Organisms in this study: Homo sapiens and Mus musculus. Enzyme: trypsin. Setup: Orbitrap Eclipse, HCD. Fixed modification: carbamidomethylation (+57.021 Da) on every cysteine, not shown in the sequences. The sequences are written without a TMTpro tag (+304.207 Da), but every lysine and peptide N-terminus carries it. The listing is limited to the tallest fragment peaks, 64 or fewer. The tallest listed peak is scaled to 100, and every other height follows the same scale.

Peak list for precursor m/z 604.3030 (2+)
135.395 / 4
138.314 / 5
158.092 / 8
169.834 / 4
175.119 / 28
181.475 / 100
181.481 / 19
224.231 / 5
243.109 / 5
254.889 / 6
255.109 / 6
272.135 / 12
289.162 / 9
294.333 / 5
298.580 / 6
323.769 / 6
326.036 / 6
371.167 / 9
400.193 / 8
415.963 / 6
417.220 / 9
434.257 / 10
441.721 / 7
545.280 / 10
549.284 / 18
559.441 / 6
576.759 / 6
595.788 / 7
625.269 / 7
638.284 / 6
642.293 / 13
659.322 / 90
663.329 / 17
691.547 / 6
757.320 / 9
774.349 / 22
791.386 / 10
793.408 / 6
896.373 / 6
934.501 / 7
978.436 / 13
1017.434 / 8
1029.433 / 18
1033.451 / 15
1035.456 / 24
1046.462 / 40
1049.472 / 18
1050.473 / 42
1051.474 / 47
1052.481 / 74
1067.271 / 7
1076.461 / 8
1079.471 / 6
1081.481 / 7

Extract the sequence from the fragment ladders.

The neutral mass of the precursor (m/z 604.3030, 2+) is 1206.591 Da.

y ladder, starting at 19.018 for water plus a proton, read from the C-terminus:
y1 175.119: +156.101 = R
y2 289.162: +114.043 = N
y3 417.220: +128.058 = Q
y4 545.280: +128.060 = Q
y5 659.322: +114.042 = N
y6 774.349: +115.027 = D
Gap from the last y ion to MH+: 433.25 = E with the terminal +304.21

b-ion series, N-terminus onward, starting at 1.007 (a proton):
b1 434.257: +433.250 = E with the terminal +304.21
b2 549.284: +115.027 = D
b3 663.329: +114.045 = N
b4 791.386: +128.057 = Q
From the final b ion to the full peptide (MH+, water subtracted): 398.20 = a gap, not read here

matched_peptide = EDNQQNR; calculated_mass = 1206.591 Da.

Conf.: 99%
Ions assigned: y1-NH3 = 158.092, y1 = 175.119, y2-NH3 = 272.135, y2 = 289.162, int NQQ = 371.167, y3-NH3 = 400.193, y3 = 417.220, b1 = 434.257, y4 = 545.280, b2 = 549.284, p-NH3++ = 595.788, y5-NH3 = 642.293, y5 = 659.322, b3 = 663.329, y6-NH3 = 757.320, y6 = 774.349, b4 = 791.386